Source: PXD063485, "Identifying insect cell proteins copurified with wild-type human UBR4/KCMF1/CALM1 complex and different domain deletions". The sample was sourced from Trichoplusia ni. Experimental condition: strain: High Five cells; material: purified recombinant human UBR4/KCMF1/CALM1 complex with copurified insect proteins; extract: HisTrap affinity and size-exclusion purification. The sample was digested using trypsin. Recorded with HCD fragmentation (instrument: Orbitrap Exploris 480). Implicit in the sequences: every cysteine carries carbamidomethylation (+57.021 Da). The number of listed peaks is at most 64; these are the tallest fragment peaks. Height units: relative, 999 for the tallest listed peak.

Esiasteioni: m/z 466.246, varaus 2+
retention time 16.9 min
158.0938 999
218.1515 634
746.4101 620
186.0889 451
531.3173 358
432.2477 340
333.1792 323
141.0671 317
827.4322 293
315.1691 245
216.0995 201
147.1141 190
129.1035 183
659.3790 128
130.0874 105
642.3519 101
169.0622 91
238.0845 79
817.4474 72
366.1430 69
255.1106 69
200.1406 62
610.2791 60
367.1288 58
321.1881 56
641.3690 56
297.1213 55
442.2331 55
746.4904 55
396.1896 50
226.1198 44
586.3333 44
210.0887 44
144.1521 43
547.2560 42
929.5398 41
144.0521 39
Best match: NASQVVDAK (almost certain, 99%)
PTMs: none
Intensity explained: 80%
Protein match: Perilipin-4-like isoform X1 (LOC113502218, A0A7E5WFK9)
Observed mass: 930.477 Da
What each peak is:
129.1035,y1-H2O
130.0874,y1-NH3
147.1141,y1
158.0938,a2
169.0622,b2-NH3
186.0889,b2
200.1406,y2-H2O
216.0995,int SQ
218.1515,y2
255.1106,b3-H2O
315.1691,y3-H2O
321.1881,y6-H2O^2
333.1792,y3
432.2477,y4
442.2331,int QVVD
531.3173,y5
641.3690,y6-H2O
642.3519,y6-NH3
659.3790,y6
746.4101,y7
817.4474,y8